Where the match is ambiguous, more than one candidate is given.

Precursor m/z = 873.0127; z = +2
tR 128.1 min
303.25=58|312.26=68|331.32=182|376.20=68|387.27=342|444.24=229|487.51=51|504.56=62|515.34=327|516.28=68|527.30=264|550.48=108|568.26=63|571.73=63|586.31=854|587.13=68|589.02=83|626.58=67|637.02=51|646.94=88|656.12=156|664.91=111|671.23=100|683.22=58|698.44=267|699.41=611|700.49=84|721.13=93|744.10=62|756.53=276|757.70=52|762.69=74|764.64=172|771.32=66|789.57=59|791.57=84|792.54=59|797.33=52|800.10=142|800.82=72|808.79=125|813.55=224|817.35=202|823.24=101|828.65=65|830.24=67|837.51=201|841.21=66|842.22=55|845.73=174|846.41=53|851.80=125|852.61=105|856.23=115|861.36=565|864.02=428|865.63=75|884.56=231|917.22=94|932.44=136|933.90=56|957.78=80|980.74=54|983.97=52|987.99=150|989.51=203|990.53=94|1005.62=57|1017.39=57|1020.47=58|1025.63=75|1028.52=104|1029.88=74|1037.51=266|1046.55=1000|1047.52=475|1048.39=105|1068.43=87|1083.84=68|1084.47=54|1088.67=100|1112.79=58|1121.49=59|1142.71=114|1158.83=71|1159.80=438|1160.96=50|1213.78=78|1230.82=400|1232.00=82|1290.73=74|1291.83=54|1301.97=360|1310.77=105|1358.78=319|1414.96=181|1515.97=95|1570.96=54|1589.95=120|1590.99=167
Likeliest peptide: [TMT6plex]-TLAAIGGAYPVDVLR
How sure: 0.99
PTMs: a TMT 6/10/11-plex tag on the N-terminus
Formula: C77[13C]4H134N19[15N]O22
Theoretical neutral mass: 1744.0086 Da
Intensity explained: 57%
Cleavages seen: 11 of 14
Organism: Paratrimastix pyriformis
Residues the ladder does not order: P10-D12, V13-L14
Matched peaks:
  303.25 a(1)
  331.32 b(1)
  387.27 y(3)
  444.24 b(2)
  487.51 a(3)
  515.34 b(3)
  516.28 b(3) 13C
  568.26 b(4)-H2O
  586.31 b(4)
  587.13 b(4) 13C
  698.44 y(6)
  699.41 b(5)
  700.49 b(5) 13C
  756.53 b(6)
  757.70 b(6) 13C
  813.55 b(7)
  861.36 y(7)
  864.02 precursor-H2O 2+
  884.56 b(8)
  932.44 y(8)
  989.51 y(9)
  990.53 y(9) 13C
  1028.52 y(10)-H2O
  1046.55 y(10)
  1142.71 y(11)-NH3
  1159.80 y(11)
  1160.96 y(11) 13C
  1213.78 y(12)-NH3
  1230.82 y(12)
  1232.00 y(12) 13C
  1301.97 y(13)
  1358.78 b(12)
  1414.96 y(14)
  1570.96 b(14)

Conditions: Sampled organism(s): Paratrimastix pyriformis. The protease used was trypsin. Instrument = Orbitrap Fusion; fragmentation = CID. The fragment scans are low resolution (about ±0.5 m/z).